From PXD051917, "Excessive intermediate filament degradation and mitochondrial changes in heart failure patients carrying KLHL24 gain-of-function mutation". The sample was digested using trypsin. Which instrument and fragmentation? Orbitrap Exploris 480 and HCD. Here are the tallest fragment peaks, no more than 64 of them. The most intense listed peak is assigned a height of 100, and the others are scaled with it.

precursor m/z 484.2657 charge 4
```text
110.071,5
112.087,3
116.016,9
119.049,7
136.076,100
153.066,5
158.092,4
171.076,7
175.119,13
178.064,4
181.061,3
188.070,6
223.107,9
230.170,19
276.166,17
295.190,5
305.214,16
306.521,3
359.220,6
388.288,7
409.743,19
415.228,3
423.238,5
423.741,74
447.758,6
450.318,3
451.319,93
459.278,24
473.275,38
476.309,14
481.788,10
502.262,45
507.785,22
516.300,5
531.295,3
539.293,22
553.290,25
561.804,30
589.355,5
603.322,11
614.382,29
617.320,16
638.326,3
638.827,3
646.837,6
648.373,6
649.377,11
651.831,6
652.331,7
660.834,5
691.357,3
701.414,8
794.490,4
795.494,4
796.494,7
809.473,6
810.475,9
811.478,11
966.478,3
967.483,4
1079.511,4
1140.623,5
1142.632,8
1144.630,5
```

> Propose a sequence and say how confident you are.
[TMTpro]-QRQEVC[Carbamidomethyl]QSYK[TMTpro]
Assignment confidence: 99%

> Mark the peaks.
136.076 (Imm-Y), 451.319 (y1), 423.741 (b4++), 473.275 (b5++), 614.382 (y2), 553.290 (b6++), 617.320 (b7++), 305.214 (cleaved tag), 701.414 (y3), 652.331 (b8-H2O++ isotope), 651.831 (b8-H2O++), 359.220 (b3++), 295.190 (b2++), 660.834 (b8++), 415.228 (b4-NH3++), 112.087 (Imm-R-NH3)

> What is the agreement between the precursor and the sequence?
Referenced to the computed m/z of 484.2657, the error is 0.0 ppm.

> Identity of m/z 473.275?
m/z 473.275: b5++, the first 5 residues (QRQEV), charge 2+.

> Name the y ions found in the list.
y1, y2 and y3.